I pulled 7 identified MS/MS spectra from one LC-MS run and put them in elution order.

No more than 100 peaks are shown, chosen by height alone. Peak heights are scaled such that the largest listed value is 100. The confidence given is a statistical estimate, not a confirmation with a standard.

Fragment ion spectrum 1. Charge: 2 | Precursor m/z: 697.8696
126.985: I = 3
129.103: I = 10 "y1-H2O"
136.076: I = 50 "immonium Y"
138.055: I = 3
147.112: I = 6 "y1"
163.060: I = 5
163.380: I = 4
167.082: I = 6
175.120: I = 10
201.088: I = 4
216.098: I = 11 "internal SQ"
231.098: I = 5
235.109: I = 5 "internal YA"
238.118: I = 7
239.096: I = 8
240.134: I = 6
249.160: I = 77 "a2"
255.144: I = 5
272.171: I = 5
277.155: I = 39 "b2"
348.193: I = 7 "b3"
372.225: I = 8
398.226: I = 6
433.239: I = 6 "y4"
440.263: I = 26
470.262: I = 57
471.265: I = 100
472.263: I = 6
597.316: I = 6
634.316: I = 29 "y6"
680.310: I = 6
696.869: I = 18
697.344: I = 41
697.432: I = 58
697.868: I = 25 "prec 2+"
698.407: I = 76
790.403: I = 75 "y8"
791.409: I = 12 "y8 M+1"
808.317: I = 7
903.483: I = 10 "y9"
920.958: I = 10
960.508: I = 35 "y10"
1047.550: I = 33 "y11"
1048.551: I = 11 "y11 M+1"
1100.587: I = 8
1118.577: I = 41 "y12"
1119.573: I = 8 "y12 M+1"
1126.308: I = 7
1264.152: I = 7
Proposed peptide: LYASGLGVNSSQAK, secure, 99%
Bonds covered: 8 of 13 | From protein: Protein sel-1 homolog 1 (SEL1L, Q9UBV2) | Location: 264-277 | Measured neutral mass: 1393.725 Da | Order not fixed by the main ion series: L1-Y2, G7-V8, N9-S10, S11-A13

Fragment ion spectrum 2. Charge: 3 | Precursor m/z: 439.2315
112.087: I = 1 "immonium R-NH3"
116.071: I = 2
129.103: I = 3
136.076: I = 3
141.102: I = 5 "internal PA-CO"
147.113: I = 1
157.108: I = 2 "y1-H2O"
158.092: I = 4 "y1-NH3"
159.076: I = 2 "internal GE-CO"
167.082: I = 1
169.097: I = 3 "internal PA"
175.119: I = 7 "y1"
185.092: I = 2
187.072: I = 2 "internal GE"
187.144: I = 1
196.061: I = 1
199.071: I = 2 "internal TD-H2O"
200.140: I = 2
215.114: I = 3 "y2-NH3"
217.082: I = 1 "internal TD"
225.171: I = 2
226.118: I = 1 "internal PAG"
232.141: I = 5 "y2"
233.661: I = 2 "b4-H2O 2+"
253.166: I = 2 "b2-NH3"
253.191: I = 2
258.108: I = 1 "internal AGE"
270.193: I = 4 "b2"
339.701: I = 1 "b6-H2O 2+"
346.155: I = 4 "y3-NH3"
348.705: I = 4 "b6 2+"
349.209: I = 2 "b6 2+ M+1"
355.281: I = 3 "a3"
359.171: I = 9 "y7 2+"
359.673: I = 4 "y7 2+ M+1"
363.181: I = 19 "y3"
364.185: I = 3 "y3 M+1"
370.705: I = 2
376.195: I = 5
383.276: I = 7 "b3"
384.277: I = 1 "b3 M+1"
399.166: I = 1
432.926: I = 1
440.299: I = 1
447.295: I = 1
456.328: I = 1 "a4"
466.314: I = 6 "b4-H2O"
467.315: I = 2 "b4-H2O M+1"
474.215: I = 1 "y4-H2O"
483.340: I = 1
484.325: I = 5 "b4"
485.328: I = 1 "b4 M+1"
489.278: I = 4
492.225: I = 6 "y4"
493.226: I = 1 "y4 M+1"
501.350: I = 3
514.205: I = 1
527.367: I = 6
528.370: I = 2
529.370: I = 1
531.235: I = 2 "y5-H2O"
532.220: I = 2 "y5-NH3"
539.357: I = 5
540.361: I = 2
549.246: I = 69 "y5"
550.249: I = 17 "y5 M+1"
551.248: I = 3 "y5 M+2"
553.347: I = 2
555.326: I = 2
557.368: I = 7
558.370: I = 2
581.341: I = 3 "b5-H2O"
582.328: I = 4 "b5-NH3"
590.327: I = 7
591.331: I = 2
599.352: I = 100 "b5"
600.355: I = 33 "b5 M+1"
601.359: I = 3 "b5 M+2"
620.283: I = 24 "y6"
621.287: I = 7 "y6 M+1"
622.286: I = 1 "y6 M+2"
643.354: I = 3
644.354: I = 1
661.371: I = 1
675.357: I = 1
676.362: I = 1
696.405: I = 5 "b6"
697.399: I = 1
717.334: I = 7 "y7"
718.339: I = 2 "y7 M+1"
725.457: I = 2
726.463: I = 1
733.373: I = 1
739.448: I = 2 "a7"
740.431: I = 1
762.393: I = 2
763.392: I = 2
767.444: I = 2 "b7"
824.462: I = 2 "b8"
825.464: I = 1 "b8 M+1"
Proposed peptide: RLITDPAGEMGR, secure, 99%
Bonds covered: 10 of 11 | From protein: Heparan sulfate glucosamine 3-O-sulfotransferase 2 (HS3ST2, Q9Y278) | Location: 276-287 | Measured neutral mass: 1314.673 Da | Order not fixed by the main ion series: R1-L2

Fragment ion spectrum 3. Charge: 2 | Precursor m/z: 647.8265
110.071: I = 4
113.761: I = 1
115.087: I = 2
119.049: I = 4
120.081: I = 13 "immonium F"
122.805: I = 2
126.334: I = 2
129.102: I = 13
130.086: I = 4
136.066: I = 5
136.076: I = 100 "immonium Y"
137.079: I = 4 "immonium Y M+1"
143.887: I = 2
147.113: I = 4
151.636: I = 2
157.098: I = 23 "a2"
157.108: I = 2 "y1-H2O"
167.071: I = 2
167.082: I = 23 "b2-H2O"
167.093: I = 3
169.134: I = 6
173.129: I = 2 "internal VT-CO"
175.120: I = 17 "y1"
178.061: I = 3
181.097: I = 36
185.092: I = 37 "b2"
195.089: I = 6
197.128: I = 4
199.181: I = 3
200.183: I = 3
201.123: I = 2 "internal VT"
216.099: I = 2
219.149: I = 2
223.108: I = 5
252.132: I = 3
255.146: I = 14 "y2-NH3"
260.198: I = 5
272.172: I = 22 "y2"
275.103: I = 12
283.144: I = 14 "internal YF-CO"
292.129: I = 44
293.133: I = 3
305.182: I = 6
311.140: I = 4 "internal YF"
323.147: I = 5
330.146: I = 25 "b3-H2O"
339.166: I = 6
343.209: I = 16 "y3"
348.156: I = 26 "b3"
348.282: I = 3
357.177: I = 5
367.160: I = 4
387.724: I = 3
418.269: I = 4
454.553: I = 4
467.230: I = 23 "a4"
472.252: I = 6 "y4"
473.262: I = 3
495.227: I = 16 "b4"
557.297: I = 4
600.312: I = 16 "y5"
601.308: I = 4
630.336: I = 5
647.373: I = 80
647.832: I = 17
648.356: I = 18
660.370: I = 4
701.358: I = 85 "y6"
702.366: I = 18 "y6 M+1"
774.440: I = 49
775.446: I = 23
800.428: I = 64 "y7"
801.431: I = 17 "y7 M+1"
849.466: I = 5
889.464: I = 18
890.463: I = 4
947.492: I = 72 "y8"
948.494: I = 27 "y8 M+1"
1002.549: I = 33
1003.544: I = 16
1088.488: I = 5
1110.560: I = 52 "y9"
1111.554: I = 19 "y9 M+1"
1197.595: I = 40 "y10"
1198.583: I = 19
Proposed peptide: PSYFVTQEAPR, secure, 99%
Bonds covered: 10 of 10 | From protein: Heparan sulfate glucosamine 3-O-sulfotransferase 2 (HS3ST2, Q9Y278) | Location: 179-189 | Measured neutral mass: 1293.638 Da | Order not fixed by the main ion series: none

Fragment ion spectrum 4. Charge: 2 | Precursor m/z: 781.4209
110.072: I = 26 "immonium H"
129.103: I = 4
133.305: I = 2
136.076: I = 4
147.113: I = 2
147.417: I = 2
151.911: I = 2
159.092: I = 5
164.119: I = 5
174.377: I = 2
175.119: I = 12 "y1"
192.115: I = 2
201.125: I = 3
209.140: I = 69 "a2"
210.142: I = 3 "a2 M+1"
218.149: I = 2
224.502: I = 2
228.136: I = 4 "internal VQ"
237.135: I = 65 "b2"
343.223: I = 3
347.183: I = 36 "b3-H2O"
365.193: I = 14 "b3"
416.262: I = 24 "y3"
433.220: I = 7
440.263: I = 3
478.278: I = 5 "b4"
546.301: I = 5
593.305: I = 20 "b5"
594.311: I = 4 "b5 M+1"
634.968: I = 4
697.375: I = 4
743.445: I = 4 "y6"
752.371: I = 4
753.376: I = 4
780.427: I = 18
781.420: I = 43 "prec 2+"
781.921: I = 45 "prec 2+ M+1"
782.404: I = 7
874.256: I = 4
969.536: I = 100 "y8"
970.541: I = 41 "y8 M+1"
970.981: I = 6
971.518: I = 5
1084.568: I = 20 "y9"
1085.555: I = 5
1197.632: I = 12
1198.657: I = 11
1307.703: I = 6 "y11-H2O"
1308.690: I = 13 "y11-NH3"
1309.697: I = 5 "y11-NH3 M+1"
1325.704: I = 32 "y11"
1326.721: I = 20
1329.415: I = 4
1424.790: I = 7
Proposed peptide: HVQIDPEVIDQLR, secure, 99%
Bonds covered: 7 of 12 | From protein: Heparan sulfate glucosamine 3-O-sulfotransferase 2 (HS3ST2, Q9Y278) | Location: 334-346 | Measured neutral mass: 1560.827 Da | Order not fixed by the main ion series: H1-V2, P6-E7, V8-D10, Q11-L12

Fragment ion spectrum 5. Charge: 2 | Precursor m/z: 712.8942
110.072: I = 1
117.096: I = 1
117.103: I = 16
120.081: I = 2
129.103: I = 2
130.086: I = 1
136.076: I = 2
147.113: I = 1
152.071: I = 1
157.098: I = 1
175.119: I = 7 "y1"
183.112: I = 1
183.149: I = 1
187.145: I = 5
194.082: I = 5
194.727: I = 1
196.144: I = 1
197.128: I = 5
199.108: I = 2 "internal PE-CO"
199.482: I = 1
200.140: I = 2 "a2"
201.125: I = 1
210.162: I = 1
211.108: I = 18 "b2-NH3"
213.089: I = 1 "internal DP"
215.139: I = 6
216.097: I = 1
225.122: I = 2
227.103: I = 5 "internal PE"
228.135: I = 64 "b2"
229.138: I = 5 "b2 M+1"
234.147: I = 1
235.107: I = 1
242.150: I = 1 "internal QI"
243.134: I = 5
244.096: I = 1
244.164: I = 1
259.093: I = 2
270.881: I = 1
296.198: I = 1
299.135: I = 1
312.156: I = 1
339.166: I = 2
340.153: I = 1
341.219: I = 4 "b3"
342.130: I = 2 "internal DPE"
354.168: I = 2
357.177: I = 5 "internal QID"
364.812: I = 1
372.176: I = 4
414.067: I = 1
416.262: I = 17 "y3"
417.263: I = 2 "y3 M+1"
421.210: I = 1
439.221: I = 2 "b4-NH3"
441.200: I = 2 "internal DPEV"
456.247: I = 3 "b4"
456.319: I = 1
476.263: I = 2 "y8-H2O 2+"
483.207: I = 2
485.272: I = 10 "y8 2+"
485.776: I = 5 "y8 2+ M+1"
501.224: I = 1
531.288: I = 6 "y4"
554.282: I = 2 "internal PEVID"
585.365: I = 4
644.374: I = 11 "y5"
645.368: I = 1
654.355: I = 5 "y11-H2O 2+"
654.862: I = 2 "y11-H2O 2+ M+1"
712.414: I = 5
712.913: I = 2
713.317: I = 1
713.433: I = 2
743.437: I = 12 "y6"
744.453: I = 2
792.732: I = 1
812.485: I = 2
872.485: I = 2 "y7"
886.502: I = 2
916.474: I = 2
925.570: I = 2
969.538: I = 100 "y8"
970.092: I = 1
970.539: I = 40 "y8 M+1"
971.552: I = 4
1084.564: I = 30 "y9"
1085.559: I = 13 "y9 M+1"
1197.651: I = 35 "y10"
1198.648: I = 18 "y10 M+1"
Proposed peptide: VQIDPEVIDQLR, secure, 99%
Bonds covered: 9 of 11 | From protein: Heparan sulfate glucosamine 3-O-sulfotransferase 2 (HS3ST2, Q9Y278) | Location: 335-346 | Measured neutral mass: 1423.774 Da | Order not fixed by the main ion series: V1-Q2, Q10-L11

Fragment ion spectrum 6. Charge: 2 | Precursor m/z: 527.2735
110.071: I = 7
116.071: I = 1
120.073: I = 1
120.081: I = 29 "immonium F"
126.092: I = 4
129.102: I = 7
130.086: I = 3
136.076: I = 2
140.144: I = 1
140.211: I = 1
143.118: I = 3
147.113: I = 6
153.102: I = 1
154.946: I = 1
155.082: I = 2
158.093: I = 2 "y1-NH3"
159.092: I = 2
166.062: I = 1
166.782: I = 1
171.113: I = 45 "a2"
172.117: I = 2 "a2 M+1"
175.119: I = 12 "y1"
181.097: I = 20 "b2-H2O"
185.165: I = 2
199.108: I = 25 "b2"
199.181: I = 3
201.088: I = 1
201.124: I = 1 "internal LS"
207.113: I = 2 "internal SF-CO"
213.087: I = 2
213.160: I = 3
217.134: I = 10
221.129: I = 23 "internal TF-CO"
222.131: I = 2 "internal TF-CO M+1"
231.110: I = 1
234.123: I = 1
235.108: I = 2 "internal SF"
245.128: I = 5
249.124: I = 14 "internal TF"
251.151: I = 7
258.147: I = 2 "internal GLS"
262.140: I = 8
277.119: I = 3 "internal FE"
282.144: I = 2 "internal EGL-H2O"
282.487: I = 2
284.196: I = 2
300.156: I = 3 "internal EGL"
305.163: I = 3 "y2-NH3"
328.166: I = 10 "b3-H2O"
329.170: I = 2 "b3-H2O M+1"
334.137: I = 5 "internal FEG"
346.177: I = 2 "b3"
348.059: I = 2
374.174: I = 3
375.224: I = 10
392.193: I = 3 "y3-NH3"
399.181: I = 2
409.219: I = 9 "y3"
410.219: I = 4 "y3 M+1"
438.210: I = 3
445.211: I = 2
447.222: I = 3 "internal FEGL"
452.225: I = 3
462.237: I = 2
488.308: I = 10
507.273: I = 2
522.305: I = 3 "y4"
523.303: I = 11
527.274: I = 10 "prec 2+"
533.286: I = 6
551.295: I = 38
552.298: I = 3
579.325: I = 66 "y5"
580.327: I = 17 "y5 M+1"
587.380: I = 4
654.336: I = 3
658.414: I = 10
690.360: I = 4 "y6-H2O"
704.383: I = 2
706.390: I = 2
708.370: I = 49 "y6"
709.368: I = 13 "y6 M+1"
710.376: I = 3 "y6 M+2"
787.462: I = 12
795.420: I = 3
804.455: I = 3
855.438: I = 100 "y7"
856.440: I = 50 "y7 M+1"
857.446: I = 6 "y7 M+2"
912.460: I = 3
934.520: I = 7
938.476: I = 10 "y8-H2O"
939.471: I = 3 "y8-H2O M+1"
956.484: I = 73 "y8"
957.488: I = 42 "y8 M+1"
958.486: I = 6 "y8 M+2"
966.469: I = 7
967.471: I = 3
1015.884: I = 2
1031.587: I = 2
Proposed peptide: PTFEGLSFR, secure, 99%
Bonds covered: 7 of 8 | From protein: Heparan sulfate glucosamine 3-O-sulfotransferase 2 (HS3ST2, Q9Y278) | Location: 226-234 | Measured neutral mass: 1052.532 Da | Order not fixed by the main ion series: S7-F8

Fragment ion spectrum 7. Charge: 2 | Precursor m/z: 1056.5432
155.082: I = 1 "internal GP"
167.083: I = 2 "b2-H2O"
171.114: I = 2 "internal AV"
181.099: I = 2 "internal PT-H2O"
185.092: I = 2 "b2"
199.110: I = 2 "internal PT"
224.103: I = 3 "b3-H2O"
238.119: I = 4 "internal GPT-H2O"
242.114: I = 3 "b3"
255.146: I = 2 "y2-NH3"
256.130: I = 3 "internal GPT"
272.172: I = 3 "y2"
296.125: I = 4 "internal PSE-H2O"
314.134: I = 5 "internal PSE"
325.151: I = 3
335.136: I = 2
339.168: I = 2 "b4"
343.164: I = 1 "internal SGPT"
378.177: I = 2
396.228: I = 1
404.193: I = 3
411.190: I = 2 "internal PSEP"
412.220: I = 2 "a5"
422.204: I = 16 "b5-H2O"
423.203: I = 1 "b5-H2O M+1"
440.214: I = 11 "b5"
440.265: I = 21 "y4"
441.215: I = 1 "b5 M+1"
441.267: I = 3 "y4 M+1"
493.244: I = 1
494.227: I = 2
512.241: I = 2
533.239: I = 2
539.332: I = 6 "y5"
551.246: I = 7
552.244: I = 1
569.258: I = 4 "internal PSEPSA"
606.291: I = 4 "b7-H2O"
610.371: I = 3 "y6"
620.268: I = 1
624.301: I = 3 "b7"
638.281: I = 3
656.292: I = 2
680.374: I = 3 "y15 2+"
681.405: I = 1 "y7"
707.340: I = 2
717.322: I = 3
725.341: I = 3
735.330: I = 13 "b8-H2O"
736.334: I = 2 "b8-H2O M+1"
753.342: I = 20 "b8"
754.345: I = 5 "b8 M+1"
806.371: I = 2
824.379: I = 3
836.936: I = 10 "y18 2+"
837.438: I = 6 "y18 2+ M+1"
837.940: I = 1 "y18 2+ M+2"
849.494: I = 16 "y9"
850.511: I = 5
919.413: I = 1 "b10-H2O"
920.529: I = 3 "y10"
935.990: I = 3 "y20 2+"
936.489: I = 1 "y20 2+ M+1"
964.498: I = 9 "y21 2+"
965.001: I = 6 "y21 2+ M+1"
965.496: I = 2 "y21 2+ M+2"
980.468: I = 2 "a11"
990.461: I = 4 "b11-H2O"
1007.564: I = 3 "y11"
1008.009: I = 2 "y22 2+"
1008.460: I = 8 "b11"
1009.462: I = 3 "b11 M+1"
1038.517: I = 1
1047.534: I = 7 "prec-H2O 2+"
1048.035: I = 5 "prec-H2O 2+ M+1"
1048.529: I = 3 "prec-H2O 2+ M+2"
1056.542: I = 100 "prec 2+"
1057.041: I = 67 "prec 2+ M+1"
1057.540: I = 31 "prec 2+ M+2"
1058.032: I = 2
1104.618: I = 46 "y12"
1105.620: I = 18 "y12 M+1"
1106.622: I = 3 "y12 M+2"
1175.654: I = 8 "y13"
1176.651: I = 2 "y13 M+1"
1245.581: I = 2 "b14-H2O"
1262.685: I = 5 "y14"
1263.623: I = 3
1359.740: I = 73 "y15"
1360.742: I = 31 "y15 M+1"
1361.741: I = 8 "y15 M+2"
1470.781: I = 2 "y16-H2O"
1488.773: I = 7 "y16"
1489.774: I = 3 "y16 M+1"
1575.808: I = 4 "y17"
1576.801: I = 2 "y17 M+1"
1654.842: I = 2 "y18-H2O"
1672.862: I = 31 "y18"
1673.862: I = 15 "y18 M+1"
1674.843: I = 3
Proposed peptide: PSGPTPSEPSAPSAPAAAVPAPR, secure, 99%
Bonds covered: 19 of 22 | From protein: Heparan sulfate glucosamine 3-O-sulfotransferase 2 (HS3ST2, Q9Y278) | Location: 75-97 | Measured neutral mass: 2111.072 Da | Order not fixed by the main ion series: P15-A16, P20-A21, P22-R23

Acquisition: Sample organism: Homo sapiens. The peptide ions were fragmented by HCD.